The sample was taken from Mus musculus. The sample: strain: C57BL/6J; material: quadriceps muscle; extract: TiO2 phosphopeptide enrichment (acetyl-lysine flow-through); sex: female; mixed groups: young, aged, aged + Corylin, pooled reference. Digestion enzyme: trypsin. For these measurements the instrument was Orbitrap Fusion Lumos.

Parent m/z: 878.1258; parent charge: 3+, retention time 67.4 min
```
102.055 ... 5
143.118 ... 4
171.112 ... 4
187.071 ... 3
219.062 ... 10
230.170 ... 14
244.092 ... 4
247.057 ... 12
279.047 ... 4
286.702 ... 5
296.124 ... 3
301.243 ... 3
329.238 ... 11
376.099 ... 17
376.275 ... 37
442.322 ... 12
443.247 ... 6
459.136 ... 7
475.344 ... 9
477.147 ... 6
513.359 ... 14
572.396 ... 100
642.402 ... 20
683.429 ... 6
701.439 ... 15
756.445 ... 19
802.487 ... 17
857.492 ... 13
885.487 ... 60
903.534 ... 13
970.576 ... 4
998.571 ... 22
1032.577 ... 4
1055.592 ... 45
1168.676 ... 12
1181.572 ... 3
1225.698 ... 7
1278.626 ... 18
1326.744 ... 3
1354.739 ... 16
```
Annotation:
y1 +K(tmt)	376.275
y2 +V	475.344
y3 +P	572.396
y3²⁺	286.702
y4 +E	701.439
y5 +T	802.487
y6 +T	903.534
y7 +E	1032.577
y8 +C(mmts)	1181.572
y9 +P	1278.626
b1 +(tmt)-V	329.238
b2 +L	442.322
b3 +A	513.359
b4 +E	642.402
b5 +N	756.445
b6 +E	885.487
b7 +I	998.571
b8 +G	1055.592
b9 +I	1168.676
b10 +G	1225.698
b11 +E	1354.739
y4-H2O	683.429
a1	301.243
a6	857.492
a7	970.576
a11	1326.744
int. IG-CO	143.118
int. IG	171.112
int. GE	187.071
int. PC(mmts)-CO	219.062
int. EN	244.092
int. PC(mmts)	247.057
int. C(mmts)E	279.047
int. EPC(mmts)	376.099
int. PC(mmts)ET	477.147
immonium E	102.055
tag ion	230.170
Plausible peptides:
- (tmt)-VLAENEIGIGEPC(mmts)ETTEPVK(tmt) [99%]
Monoisotopic mass: 2631.3541 Da
Error: +0.5 ppm
Explained intensity: 97%
Residues whose order the peaks leave open: none